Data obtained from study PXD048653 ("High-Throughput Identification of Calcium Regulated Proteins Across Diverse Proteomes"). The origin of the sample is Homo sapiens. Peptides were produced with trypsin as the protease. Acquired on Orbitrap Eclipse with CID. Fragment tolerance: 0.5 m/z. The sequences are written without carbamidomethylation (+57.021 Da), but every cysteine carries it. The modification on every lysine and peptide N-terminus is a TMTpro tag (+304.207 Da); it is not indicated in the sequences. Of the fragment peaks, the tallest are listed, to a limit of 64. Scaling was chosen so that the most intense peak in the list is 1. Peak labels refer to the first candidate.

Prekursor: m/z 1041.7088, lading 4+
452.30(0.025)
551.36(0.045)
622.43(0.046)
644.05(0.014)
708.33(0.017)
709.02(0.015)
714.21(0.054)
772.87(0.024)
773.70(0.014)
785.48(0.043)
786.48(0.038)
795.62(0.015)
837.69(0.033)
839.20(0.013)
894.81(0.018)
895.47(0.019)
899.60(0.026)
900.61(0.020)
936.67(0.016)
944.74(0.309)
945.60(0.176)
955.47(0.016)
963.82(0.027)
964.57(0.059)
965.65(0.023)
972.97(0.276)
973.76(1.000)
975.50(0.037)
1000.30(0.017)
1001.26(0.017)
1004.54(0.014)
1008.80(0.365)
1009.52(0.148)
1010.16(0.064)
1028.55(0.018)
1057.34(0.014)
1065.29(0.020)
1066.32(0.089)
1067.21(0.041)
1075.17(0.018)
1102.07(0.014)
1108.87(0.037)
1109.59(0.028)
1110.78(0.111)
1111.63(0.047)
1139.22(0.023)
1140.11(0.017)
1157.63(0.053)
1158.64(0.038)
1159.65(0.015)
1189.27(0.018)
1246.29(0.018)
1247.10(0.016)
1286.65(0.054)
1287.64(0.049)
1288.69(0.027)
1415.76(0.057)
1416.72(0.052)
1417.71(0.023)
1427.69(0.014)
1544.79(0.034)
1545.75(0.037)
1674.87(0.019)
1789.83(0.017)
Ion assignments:
944.74	y19 2+
972.97	y20 2+
1008.80	y21 2+
452.30	b1
551.36	b2
622.43	b3
785.48	b4
899.60	b5
1028.55	b6
1157.63	b7
1286.65	b8
1415.76	b9
1544.79	b10
772.87	b10 2+
1110.78	b16 2+
1009.52	y10-H2O
1158.64	b7 isotope
1287.64	b8 isotope
1416.72	b9 isotope
1545.75	b10 isotope
Candidate: FVAYNEEEEEEDCSLAGPNSYPGSTGAAVGAHDACR
Confidence in the match: 99%
PTMs: only the fixed ones
Chemical formula: C168[13C]7H260N46[15N]2O66S2
Mass error: -0.5 ppm
Matched intensity: 45%
Cleavages seen: 13 of 35
Neutral mass: 4162.806 Da
Residues whose order the peaks leave open: E11-L15, P18-R36